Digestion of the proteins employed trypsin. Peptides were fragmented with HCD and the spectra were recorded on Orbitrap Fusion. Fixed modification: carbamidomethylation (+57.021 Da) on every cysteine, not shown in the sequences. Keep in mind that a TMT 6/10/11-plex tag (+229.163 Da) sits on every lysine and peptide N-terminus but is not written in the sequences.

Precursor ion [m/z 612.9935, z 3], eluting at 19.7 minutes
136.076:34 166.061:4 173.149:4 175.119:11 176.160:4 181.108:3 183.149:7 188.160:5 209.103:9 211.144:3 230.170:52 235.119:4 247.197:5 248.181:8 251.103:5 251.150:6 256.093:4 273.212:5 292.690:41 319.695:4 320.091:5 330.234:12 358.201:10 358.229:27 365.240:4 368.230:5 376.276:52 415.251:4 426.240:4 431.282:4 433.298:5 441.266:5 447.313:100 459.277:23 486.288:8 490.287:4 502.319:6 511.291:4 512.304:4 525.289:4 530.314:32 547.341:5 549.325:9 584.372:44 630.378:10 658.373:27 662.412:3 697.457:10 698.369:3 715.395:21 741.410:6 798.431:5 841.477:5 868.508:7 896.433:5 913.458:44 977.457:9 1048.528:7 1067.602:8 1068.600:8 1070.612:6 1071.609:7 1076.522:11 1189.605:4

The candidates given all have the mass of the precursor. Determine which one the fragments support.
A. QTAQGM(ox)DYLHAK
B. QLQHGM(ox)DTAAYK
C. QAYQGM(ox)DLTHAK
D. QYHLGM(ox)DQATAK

Answer: A
Matched fragment ions of the b and y series: 11 for A, 2 for B, 5 for C and 3 for D.

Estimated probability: 0.99
Assignments:
ion	m/z
immonium Y	136.08
internal-HA-28	181.11
internal-HA	209.10
intact tag	230.17
internal-LH	251.15
y(3)^2+	292.69
internal-GM(ox)D	320.09
a(1)	330.23
b(1)	358.23
y(1)	376.28
a(2)	431.28
b(2)-18	441.27
y(2)	447.31
b(2)	459.28
a(3)	502.32
b(3)-18	512.30
b(3)	530.31
y(3)	584.37
a(4)	630.38
b(4)	658.37
y(4)	697.46
b(5)-17	698.37
b(5)	715.40
b(6)-64	798.43
b(7)-64	913.46
b(7)	977.46
b(8)-64	1076.52
b(9)-64	1189.61